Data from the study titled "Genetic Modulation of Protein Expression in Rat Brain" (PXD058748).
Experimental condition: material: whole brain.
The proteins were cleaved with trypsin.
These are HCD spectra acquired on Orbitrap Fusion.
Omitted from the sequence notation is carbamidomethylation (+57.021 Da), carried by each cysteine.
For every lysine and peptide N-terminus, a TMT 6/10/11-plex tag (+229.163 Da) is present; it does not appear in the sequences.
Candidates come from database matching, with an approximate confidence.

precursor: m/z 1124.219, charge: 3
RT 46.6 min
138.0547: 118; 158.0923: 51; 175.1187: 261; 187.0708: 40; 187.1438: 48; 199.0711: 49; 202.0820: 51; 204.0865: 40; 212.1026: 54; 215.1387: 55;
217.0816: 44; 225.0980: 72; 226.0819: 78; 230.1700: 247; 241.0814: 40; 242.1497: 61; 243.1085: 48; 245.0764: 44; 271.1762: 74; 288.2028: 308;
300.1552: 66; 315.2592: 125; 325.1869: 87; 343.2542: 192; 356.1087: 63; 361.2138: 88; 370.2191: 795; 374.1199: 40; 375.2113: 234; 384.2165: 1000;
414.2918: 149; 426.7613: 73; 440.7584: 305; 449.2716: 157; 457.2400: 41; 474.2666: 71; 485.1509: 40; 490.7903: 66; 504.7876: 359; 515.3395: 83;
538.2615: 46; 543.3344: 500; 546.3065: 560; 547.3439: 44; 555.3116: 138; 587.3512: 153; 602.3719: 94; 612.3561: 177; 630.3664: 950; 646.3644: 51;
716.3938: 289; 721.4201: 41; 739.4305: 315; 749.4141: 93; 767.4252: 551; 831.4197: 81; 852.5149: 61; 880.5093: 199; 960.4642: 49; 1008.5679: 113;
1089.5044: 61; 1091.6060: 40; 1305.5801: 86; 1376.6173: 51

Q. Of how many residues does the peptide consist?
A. Residue count: 28.

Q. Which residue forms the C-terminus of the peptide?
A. R, arginine.

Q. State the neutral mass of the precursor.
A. The m/z less the proton mass (1.00728), all multiplied by 3, is 3369.635 Da.

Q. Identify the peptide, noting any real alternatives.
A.
* IAESHLQTISNLSENQASEEEDELGELR, almost certain

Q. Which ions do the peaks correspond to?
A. y1-17 at 158.0923, y1 at 175.1187, int GE at 187.0708, int TI-28 at 187.1438, int ES-18 at 199.0711, int SN at 202.0820, int TI at 215.1387, int ES at 217.0816, int SH at 225.0980, cleaved tag at 230.1700, int LQ at 242.1497, int NQ at 243.1085, int ED at 245.0764, y2-17 at 271.1762, y2 at 288.2028, int ELG at 300.1552, a1 at 315.2592, b1 at 343.2542, int EED-18 at 356.1087, int EED at 374.1199, b5-18^2+ at 375.2113, b5^2+ at 384.2165, b2 at 414.2918, b6^2+ at 440.7584, y4-17 at 457.2400, y4 at 474.2666, b7^2+ at 504.7876, a3 at 515.3395, b3 at 543.3344, b8-18^2+ at 546.3065, b8^2+ at 555.3116, y5 at 587.3512, a4 at 602.3719, b4-18 at 612.3561, b4 at 630.3664, b10-18^2+ at 646.3644, y6 at 716.3938, a5 at 739.4305, b5-18 at 749.4141, b5 at 767.4252, y7 at 831.4197, a6 at 852.5149, b6 at 880.5093, y8 at 960.4642, b7 at 1008.5679, y9 at 1089.5044, b8-18 at 1091.6060, y11 at 1305.5801, y12 at 1376.6173